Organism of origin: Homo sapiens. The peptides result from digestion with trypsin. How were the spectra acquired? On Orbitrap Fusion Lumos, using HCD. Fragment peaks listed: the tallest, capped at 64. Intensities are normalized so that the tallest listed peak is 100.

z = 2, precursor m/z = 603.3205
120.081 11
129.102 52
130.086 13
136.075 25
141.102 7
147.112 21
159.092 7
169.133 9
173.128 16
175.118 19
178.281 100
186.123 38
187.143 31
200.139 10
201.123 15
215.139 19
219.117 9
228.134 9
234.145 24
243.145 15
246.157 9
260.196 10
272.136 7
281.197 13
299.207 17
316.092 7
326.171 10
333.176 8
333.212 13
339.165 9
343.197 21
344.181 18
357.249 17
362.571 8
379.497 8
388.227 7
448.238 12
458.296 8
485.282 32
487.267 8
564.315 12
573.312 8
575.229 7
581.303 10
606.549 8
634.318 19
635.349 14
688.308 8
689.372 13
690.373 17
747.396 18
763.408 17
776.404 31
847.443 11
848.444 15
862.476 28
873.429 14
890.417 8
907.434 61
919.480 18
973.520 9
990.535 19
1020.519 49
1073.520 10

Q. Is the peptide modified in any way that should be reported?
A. Yes, report carbamidomethylation on C4.

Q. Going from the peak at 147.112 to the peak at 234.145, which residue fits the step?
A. Here the gap is 87.033, a match for serine (S) with its residue mass of 87.032.

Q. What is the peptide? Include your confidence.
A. GKIC[+57.0215]IWDVSK (near certain)

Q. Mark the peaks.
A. 907.43 y7, 129.10 y1-H2O, 1020.52 y8, 186.12 b2, 234.15 y2, 147.11 y1, 634.32 y5, 747.40 y6, 299.21 b3, 873.43 b7, 130.09 y1-NH3, 281.20 b3-H2O, 333.21 y3, 448.24 y4, 575.23 internal C[+57.0215]IWD, 159.09 immonium W